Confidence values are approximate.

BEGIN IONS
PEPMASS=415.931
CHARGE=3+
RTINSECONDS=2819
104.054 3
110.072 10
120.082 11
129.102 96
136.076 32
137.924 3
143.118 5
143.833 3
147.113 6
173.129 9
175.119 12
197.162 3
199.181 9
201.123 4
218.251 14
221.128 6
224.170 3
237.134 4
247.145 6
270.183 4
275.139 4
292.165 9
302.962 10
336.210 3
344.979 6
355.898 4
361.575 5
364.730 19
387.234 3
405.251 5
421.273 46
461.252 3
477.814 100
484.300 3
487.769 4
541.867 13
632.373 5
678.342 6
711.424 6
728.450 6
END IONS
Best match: YKLLGGLAVRR, probability 0.99
Chemical formula: C57H100N18O13; Theoretical neutral mass: 1244.7717 Da; Matched intensity: 54%; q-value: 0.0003; Protein match: Small ribosomal subunit protein uS3 (RPS3, P23396); Protein positions: 107-117; Taxon: Homo sapiens; Residues the ladder does not order: L7-R10
Explained peaks:
136.076  imm. Y
175.119  y1
275.139  b2-NH3
292.165  b2
361.575  y10+++
364.730  y7++
387.234  b3-H2O
405.251  b3
421.273  y8++
477.814  y9++
484.300  y4-NH3
541.867  y10++
632.373  b6
711.424  y7-NH3
728.450  y7

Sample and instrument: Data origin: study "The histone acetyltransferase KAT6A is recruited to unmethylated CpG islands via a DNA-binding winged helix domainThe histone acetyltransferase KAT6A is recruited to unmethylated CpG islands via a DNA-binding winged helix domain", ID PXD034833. This one is from Homo sapiens. The sample: strain: HEK293; material: cells; extract: FLAG immunoprecipitation. Cleavage enzyme: trypsin. Data were collected with HCD fragmentation on Q Exactive HF.